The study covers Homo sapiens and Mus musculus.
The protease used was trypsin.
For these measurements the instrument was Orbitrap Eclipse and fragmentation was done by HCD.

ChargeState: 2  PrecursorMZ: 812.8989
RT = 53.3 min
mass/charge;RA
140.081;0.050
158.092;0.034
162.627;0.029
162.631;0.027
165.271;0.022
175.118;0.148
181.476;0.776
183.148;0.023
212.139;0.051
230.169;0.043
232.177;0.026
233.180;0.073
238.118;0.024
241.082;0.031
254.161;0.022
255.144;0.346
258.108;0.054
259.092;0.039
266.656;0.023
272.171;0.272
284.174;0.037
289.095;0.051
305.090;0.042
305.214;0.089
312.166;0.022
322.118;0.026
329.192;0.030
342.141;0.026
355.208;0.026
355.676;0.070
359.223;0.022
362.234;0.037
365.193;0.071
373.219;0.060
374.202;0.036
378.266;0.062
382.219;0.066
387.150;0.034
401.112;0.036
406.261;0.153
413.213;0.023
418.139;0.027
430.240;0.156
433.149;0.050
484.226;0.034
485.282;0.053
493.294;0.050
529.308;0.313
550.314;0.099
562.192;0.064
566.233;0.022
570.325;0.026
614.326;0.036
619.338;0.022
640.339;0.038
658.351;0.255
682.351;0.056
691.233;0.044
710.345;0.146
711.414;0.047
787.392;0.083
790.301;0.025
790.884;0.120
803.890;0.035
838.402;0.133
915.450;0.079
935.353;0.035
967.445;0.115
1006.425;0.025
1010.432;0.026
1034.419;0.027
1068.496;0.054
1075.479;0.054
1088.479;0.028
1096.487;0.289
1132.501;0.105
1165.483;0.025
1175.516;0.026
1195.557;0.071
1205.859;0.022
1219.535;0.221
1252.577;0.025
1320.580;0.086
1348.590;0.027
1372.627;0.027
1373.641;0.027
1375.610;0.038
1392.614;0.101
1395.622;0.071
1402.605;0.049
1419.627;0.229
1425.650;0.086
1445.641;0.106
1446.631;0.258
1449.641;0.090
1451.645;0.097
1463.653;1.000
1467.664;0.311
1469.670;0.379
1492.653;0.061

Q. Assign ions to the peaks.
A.
175.118 → y1 +R
272.171 → y2 +P
373.219 → y3 +T
430.240 → y4 +G
529.308 → y5 +V
658.351 → y6 +E
787.392 → y7 +E
915.450 → y8 +Q
1075.479 → y9 +C[+57.0215]
1132.501 → y10 +G
1219.535 → y11 +S
406.261 → b1 +[+304.2071]-T
493.294 → b2 +S
550.314 → b3 +G
710.345 → b4 +C[+57.0215]
838.402 → b5 +Q
967.445 → b6 +E
1096.487 → b7 +E
1195.557 → b8 +V
1252.577 → b9 +G
158.092 → y1-NH3
254.161 → y2-H2O
255.144 → y2-NH3
355.208 → y3-H2O
413.213 → y4-NH3
640.339 → y6-H2O
378.266 → a1
682.351 → a4
1068.496 → a7
803.890 → precursor-H2O++
305.090 → SGC[+57.0215] internal
387.150 → QEE internal
418.139 → C[+57.0215]QE internal
433.149 → SGC[+57.0215]Q internal
305.214 → cleaved tag

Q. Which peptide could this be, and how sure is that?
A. [+304.2071]-TSGC[+57.0215]QEEVGTPR
Probability: 99%

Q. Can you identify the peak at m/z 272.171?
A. At m/z 272.171: y2, corresponding to the last 2 residues (PR), charge 1+.

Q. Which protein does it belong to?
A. DENN domain-containing protein 4B (Dennd4b, Q3U1Y4, Mus musculus), residues 1041 to 1052.